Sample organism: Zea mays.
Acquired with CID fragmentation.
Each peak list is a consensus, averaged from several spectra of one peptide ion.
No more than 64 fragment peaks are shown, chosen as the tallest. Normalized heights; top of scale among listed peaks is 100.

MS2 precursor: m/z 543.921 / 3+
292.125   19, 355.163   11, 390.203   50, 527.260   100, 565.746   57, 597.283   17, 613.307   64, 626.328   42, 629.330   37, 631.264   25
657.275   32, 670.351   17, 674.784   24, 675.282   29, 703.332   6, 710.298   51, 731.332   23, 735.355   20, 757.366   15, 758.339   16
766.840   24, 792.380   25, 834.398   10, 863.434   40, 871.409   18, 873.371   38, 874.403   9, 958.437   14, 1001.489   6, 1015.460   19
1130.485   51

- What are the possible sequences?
  PLASMN(deam)GSNMVHGGTR - firm, 99%

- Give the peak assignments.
  527.26  y5
565.75  y11²⁺
710.30  y14²⁺
1130.49  y11
390.20  y4
626.33  y6
873.37  b9
675.28  y13²⁺ isotope
631.26  y12²⁺
766.84  y15²⁺
674.78  y13²⁺
1015.46  y10
871.41  y8
757.37  y7
958.44  y9

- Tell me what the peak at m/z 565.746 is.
  m/z 565.746 is due to y11²⁺, that is, the last 11 residues (NGSNMVHGGTR), charge 2+.

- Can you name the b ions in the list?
  b9.